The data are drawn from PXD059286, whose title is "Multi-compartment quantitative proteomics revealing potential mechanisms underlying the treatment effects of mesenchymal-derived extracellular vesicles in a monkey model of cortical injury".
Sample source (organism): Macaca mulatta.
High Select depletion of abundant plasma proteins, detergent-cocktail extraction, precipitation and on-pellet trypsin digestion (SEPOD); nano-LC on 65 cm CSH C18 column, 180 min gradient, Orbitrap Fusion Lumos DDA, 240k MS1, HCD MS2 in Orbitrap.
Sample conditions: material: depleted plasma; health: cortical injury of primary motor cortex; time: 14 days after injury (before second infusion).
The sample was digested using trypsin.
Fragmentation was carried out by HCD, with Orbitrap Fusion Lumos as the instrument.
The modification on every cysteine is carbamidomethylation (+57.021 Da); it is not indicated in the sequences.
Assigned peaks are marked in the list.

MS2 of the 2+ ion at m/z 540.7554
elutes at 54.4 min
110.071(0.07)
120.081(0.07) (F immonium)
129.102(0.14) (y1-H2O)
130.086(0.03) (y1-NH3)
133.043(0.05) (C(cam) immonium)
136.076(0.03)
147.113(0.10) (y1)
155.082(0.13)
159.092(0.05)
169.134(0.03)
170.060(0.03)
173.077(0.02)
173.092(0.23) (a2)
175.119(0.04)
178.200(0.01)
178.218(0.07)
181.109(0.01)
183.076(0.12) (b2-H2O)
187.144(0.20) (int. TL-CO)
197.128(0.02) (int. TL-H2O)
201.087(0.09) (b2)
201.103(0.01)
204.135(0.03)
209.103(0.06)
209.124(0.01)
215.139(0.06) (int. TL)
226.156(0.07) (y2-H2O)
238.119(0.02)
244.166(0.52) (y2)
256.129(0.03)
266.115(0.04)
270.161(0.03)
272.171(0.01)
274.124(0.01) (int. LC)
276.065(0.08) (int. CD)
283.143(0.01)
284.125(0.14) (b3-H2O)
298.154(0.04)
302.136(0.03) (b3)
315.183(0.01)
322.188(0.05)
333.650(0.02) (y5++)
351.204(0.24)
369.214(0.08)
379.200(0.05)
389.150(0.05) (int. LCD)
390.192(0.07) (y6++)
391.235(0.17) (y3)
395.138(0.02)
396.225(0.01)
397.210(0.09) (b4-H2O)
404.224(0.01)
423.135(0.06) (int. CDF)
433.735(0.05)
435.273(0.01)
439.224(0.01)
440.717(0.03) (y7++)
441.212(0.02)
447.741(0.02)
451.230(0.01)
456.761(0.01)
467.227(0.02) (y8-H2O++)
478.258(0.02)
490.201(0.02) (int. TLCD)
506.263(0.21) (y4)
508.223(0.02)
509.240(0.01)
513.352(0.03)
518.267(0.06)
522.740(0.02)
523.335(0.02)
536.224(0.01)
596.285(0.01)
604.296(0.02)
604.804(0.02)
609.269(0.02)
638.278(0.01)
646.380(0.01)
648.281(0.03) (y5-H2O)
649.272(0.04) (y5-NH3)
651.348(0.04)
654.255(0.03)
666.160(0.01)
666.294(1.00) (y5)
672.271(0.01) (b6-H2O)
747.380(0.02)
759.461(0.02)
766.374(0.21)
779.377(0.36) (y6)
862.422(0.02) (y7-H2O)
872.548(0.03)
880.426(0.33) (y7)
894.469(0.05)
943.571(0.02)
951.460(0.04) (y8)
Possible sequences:
1) EATLCDFPK (0.99)
Modifications: only the fixed ones
Mass error: +0.5 ppm
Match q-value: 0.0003
Precursor neutral mass: 1079.496 Da
Cleavage: one end was not made by the enzyme